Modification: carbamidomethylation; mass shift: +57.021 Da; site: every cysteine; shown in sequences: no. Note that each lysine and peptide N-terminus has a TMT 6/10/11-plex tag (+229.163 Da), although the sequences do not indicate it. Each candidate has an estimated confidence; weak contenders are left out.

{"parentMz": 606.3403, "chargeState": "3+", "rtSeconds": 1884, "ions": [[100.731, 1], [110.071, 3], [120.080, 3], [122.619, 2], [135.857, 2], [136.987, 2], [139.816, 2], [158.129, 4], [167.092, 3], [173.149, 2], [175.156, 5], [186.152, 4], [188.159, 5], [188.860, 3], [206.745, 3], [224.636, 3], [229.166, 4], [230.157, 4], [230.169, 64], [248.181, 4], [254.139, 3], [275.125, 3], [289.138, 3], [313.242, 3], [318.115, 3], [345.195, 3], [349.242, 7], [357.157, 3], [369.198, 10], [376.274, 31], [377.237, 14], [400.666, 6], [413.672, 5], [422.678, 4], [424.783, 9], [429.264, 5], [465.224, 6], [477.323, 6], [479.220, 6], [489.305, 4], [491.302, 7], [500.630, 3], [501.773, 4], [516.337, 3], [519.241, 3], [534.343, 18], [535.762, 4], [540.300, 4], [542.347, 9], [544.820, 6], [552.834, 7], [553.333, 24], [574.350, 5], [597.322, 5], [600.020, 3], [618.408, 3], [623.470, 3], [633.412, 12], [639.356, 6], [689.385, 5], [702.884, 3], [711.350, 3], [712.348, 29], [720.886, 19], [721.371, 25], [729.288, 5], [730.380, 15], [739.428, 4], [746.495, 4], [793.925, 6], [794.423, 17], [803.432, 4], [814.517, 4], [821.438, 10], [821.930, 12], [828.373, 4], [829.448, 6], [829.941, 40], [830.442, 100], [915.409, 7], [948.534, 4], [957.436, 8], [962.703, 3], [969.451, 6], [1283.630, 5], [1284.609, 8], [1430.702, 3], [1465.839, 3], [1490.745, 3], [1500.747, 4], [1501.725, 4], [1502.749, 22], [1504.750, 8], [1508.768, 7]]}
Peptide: FYGDQEKDK (99%)
Modifications: only the fixed ones
Monoisotopic mass: 1815.9975 Da
Mass error: +0.8 ppm
Explained intensity: 33%
Bonds covered: 8 of 8
Observed mass: 1815.999 Da
Order not shown by the fragments: none
Interpreted peaks: 120.080 imm. F, 230.169 whole tag, 349.242 a1, 376.274 y1, 377.237 b1, 424.783 y3^2+, 489.305 y4^2+, 491.302 y2, 540.300 b2, 544.820 y5-NH3^2+, 553.333 y5^2+, 597.322 b3, 639.356 y7^2+, 712.348 b4, 720.886 y8^2+, 721.371 b8^2+, 969.451 b6

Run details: Organism: Felis catus. Conditions of this sample: material: kidney medulla. Protein digestion was performed with trypsin. Instrument used: Orbitrap Fusion Lumos.